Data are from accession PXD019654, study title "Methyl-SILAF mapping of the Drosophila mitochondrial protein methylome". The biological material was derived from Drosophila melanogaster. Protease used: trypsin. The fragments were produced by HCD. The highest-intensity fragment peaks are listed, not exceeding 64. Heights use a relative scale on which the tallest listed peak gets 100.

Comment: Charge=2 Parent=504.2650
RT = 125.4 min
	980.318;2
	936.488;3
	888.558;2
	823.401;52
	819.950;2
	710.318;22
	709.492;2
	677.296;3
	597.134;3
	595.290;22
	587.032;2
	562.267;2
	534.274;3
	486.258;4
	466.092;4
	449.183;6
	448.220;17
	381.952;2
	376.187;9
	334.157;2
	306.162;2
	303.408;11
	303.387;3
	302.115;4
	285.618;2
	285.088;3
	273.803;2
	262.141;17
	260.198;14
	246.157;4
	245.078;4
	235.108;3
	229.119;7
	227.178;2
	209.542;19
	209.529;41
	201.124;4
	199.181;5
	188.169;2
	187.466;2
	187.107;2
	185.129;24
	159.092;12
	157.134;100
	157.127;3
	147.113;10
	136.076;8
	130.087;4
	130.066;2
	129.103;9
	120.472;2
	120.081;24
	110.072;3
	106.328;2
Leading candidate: AILDFWDK, probability 99%
PTMs: none; Matched intensity: 69%; Bonds covered: 7 of 7; Termini: one end was not made by the enzyme
Fragment assignments:
  120.081 imm. F
  129.103 y1-H2O
  130.087 y1-NH3
  147.113 y1
  157.134 a2
  159.092 imm. W
  185.129 b2
  199.181 IL-CO internal
  201.124 LD-CO internal
  227.178 IL internal
  229.119 LD internal
  262.141 y2
  302.115 WD internal
  306.162 FW-CO internal
  334.157 FW internal
  376.187 LDF internal
  448.220 y3
  449.183 DFW internal
  562.267 LDFW internal
  595.290 y4
  710.318 y5
  823.401 y6
  936.488 y7